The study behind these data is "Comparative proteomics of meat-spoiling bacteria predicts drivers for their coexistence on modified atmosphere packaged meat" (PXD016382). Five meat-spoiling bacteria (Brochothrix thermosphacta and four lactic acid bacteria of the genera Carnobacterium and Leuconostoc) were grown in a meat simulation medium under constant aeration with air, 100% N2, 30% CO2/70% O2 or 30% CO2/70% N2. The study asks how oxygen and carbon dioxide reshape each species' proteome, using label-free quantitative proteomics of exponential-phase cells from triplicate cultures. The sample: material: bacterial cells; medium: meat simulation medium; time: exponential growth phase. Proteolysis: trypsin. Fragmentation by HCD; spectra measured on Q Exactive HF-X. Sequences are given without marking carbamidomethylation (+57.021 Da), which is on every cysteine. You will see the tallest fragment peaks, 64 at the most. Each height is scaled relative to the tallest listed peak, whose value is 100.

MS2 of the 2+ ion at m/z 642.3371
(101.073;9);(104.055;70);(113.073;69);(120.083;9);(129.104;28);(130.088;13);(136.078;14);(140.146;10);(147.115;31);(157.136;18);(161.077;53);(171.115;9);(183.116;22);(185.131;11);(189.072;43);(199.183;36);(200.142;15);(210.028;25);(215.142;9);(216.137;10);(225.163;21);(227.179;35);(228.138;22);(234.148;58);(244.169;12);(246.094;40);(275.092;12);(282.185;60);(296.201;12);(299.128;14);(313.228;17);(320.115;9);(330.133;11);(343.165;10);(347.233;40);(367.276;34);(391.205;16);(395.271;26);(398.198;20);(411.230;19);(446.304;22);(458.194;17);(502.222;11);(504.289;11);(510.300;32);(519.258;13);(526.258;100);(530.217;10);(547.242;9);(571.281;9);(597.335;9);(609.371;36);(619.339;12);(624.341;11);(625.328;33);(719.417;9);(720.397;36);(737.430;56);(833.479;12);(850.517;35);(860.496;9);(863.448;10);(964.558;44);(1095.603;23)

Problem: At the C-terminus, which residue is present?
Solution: K, that is, lysine.

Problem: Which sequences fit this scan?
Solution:
* GMMNIQYVISK, 0.99

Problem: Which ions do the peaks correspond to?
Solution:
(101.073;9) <Q immonium>;(104.055;70) <M immonium>;(113.073;69) <unknown>;(120.083;9) <unknown>;(129.104;28) <y1-H2O>;(130.088;13) <y1-NH3>;(136.078;14) <Y immonium>;(140.146;10) <unknown>;(147.115;31) <y1>;(157.136;18) <unknown>;(161.077;53) <a2>;(171.115;9) <unknown>;(183.116;22) <unknown>;(185.131;11) <unknown>;(189.072;43) <b2>;(199.183;36) <unknown>;(200.142;15) <internal-NI-CO>;(210.028;25) <unknown>;(215.142;9) <unknown>;(216.137;10) <y2-H2O>;(225.163;21) <unknown>;(227.179;35) <unknown>;(228.138;22) <internal-NI>;(234.148;58) <y2>;(244.169;12) <unknown>;(246.094;40) <internal-MN>;(275.092;12) <unknown>;(282.185;60) <unknown>;(296.201;12) <unknown>;(299.128;14) <unknown>;(313.228;17) <unknown>;(320.115;9) <b3>;(330.133;11) <unknown>;(343.165;10) <unknown>;(347.233;40) <y3>;(367.276;34) <unknown>;(391.205;16) <internal-QYV>;(395.271;26) <unknown>;(398.198;20) <unknown>;(411.230;19) <unknown>;(446.304;22) <y4>;(458.194;17) <unknown>;(502.222;11) <unknown>;(504.289;11) <internal-IQYV>;(510.300;32) <unknown>;(519.258;13) <unknown>;(526.258;100) <unknown>;(530.217;10) <b5-NH3>;(547.242;9) <b5>;(571.281;9) <unknown>;(597.335;9) <unknown>;(609.371;36) <y5>;(619.339;12) <unknown>;(624.341;11) <unknown>;(625.328;33) <unknown>;(719.417;9) <y6-H2O>;(720.397;36) <y6-NH3>;(737.430;56) <y6>;(833.479;12) <unknown>;(850.517;35) <y7>;(860.496;9) <unknown>;(863.448;10) <unknown>;(964.558;44) <y8>;(1095.603;23) <y9>